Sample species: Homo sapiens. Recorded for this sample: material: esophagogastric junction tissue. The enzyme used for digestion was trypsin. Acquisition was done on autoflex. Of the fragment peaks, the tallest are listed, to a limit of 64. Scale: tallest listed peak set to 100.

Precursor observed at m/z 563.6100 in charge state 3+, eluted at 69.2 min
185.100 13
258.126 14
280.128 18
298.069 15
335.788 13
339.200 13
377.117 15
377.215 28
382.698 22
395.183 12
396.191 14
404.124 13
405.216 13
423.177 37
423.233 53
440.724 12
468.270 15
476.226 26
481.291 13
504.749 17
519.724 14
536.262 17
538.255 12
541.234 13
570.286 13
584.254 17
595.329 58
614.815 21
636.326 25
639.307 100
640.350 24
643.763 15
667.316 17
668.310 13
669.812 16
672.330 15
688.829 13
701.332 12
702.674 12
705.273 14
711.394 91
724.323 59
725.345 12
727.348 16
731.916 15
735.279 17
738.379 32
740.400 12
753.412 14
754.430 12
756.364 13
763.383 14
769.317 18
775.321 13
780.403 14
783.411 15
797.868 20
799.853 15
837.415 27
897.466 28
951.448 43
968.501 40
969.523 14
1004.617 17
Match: [+26.0157]-VC[+57.0215]HLMGINVTDFTR (prob. 85%)
Calculated mass: 1687.8174 Da; Mass error: -5.5 ppm; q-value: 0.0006; From protein: Myosin-11 (MYH11, P35749); Precursor neutral mass: 1687.808 Da
Annotation: 639.307: y5, 724.323: b6, 423.233: y3, 951.448: b8, 423.177: b3, 738.379: y6, 837.415: b7, 476.226: b8 2+, 667.316: b5, 536.262: b4, 258.126: a2, 405.216: y3-H2O, 395.183: a3, 538.255: y4